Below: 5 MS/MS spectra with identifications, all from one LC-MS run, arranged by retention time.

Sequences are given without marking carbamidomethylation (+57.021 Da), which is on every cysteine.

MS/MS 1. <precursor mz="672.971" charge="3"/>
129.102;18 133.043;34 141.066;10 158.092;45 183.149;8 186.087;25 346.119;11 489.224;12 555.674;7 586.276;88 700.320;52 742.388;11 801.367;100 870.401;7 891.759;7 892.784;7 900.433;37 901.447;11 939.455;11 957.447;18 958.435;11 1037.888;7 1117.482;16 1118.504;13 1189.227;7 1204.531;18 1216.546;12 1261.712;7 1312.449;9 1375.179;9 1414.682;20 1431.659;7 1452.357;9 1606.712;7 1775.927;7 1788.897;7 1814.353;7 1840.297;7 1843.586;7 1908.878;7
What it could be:
1. NACEKPIGSCVTNPCGPR | 99%
Protein match: Keratin, type I cuticular Ha3-II (KRT33B, Q14525) | Organism: Homo sapiens
Peaks accounted for: 801.367 is y7, 586.276 is y5, 700.320 is b6, 158.092 is a2, 900.433 is y8, 133.043 is immonium C(cam), 186.087 is b2, 1414.682 is y13, 1204.531 is y11, 957.447 is b9, 1117.482 is b10, 1216.546 is b11, 489.224 is y4, 346.119 is b3, 870.401 is b8, 1431.659 is b13

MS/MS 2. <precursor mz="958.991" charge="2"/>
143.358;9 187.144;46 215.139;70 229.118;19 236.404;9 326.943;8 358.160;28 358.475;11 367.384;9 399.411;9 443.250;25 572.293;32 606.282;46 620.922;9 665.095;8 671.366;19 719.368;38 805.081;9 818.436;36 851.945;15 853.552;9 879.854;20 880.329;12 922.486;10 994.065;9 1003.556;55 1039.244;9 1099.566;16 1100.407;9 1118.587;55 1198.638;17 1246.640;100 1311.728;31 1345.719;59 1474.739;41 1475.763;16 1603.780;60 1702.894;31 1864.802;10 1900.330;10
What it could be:
1. TIVEEVQDGKVISSREQ | 99%
Protein match: Keratin, type I cytoskeletal 17 (KRT17, Q04695) | Organism: Homo sapiens
Peaks accounted for: 1246.640 is y11, 215.139 is b2, 1603.780 is y14, 1345.719 is y12, 1003.556 is y9, 1118.587 is y10, 606.282 is y5, 187.144 is a2, 1474.739 is y13, 719.368 is y6, 818.436 is y7, 572.293 is b5, 1311.728 is b12, 1702.894 is y15, 358.160 is internal VEE, 443.250 is b4, 671.366 is b6, 229.118 is internal VE, 1198.638 is b11, 1099.566 is b10, 851.945 is y15^2

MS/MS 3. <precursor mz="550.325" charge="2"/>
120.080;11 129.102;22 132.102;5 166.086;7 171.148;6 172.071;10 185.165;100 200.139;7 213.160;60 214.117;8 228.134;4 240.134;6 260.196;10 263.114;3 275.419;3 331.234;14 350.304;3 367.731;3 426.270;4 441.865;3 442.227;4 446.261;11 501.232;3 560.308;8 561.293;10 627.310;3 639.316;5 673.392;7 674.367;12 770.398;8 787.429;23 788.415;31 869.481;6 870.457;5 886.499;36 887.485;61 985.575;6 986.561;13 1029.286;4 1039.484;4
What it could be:
1. LVVNIDN[+0.9840]AKL | 99%
Protein match: Keratin, type I cuticular Ha4 (KRT34, O76011) | Organism: Homo sapiens
Peaks accounted for: 185.165 is a2, 887.485 is y8, 213.160 is b2, 788.415 is y7, 331.234 is y3, 674.367 is y6, 446.261 is y4, 561.293 is y5, 260.196 is y2, 770.398 is y7-18, 214.117 is internal VN, 200.139 is internal AK, 870.457 is y8-17, 132.102 is y1, 228.134 is internal NI, 426.270 is b4, 442.227 is internal VNID

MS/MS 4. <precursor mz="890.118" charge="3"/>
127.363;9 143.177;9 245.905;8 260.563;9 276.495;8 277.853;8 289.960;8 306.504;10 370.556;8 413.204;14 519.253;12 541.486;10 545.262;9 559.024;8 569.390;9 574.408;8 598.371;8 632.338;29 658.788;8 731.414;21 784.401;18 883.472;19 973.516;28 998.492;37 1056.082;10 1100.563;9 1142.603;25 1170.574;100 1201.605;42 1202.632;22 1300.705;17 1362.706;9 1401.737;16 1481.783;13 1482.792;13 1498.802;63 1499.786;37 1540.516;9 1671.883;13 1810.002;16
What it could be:
1. GDRLNVEVDTAPTVDLNQVLNETR | 90%
Protein match: Keratin, type I cuticular Ha4 (KRT34, O76011) | Organism: Homo sapiens
Peaks accounted for: 1170.574 is b11, 1498.802 is y13, 1201.605 is y10, 998.492 is b9, 632.338 is y5, 973.516 is y8, 731.414 is y6, 883.472 is b8, 784.401 is b7, 1300.705 is y11, 1401.737 is y12, 413.204 is internal PTVD, 1482.792 is y13-17 13C, 1481.783 is y13-17, 519.253 is y4

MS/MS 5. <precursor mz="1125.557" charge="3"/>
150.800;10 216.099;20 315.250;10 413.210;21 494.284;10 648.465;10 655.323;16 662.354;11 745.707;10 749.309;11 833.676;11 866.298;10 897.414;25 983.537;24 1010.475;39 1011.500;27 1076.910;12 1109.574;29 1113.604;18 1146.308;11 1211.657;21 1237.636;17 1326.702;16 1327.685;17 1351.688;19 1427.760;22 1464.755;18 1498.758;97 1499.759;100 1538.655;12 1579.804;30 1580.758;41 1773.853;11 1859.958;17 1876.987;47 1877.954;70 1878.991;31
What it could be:
1. SQLGDRLNVEVDTAPTVDLNQVLNETRSQY | 90%
Protein match: Keratin, type I cuticular Ha4 (KRT34, O76011) | Organism: Homo sapiens
Peaks accounted for: 1499.759 is b14 13C, 1498.758 is b14, 1876.987 is y16, 1579.804 is y13, 1109.574 is y9, 897.414 is y7, 983.537 is b9, 413.210 is internal PTVD, 1211.657 is b11, 216.099 is b2, 1351.688 is y11, 1464.755 is y12, 1237.636 is y10, 1859.958 is y16-17, 655.323 is b12-17^2

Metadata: This one is from Homo sapiens. Ions fragmented via HCD.